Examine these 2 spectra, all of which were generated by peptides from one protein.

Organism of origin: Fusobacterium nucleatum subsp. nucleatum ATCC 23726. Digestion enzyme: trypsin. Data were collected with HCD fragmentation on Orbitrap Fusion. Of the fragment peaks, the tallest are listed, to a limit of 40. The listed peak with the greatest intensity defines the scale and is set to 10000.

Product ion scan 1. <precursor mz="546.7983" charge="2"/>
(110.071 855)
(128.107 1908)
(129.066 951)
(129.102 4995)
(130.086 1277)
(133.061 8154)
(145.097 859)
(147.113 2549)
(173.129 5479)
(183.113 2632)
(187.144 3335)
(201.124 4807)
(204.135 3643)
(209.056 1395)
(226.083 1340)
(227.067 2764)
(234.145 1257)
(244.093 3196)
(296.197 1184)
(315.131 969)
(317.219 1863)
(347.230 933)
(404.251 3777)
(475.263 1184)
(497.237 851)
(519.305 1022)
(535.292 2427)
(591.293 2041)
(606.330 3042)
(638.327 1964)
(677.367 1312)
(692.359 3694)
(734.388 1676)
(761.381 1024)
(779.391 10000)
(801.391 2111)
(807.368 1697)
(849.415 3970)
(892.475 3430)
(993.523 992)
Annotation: 129.10 is y1-H2O, 130.09 is y1-NH3, 147.11 is y1, 173.13 is a2, 183.11 is b2-H2O, 201.12 is b2, 234.15 is y2, 296.20 is b3-H2O, 347.23 is y3, 692.36 is y7, 761.38 is y8-H2O, 779.39 is y8, 892.48 is y9, 993.52 is y10
Best candidate: VTISGSSNLSK
Estimated confidence: 99%
Not ruled out: none close

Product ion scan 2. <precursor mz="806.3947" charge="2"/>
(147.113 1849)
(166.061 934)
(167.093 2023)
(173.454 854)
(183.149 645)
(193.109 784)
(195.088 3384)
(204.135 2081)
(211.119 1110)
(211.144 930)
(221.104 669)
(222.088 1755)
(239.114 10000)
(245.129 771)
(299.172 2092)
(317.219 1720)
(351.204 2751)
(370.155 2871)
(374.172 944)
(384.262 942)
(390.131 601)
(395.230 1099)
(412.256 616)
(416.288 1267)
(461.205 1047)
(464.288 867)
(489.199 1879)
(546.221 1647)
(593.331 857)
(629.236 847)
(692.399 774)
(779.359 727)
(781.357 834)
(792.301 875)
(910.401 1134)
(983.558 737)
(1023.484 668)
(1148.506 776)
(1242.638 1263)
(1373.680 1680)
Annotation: 147.11 is y1, 204.14 is y2, 211.12 is a2, 221.10 is b2-H2O, 239.11 is b2, 351.20 is y3, 370.16 is b3, 464.29 is y4, 593.33 is y5, 629.24 is b6, 692.40 is y6, 792.30 is b7, 983.56 is y8, 1148.51 is b10, 1242.64 is y11, 1373.68 is y12
Best candidate: THMGSDYKVEIFGK
Estimated confidence: 99%
Not ruled out: none close

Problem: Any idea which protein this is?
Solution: Chaperone protein DnaK (dnaK, Q8RH05).

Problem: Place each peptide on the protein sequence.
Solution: THMGSDYKVEIFGK (71-84), VTISGSSNLSK (470-480).

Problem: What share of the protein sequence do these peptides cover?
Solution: 4% (25 of 607 residues).